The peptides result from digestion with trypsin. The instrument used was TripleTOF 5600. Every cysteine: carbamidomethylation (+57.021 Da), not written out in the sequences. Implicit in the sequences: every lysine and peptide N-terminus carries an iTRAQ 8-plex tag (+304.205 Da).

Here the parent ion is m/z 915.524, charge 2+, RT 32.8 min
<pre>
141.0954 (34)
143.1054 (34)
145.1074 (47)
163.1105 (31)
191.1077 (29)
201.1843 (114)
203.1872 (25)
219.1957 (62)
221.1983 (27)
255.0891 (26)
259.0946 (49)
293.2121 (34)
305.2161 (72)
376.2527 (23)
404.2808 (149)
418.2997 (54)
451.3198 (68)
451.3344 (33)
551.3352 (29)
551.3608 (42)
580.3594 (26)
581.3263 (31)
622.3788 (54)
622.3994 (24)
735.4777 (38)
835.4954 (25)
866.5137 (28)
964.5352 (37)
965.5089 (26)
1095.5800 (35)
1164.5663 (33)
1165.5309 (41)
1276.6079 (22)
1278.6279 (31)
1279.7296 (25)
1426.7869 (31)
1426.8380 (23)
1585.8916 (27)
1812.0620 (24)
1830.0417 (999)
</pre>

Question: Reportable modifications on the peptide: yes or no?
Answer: No, none.

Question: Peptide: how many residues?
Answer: Peptide length = 10 residues.

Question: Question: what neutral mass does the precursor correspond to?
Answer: Neutral mass: 1829.033 Da; formula: (m/z − 1.00728) × 2.

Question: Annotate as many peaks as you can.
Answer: 305.22 intact tag, 404.28 b_1, 451.32 y_1, 622.38 b_3, 735.48 b_4, 835.50 y_4, 866.51 b_5, 964.54 y_5, 1095.58 y_6, 1426.79 y_9, 1830.04 precursor

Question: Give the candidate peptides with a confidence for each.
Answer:
- VFAIMEQQQK (prob. 0.99)

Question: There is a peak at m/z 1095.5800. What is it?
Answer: m/z 1095.5800 is identified as y_6, representing the last 6 residues (MEQQQK), charge 1+.

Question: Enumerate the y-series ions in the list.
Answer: y1, y4, y5, y6 and y9.

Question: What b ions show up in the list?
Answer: b1, b3, b4 and b5.

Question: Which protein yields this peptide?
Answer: Histidine--tRNA ligase, cytoplasmic (Ahy_A04g021479, A0A445DKF6), residues 763 to 772 (shared; other genes: 1).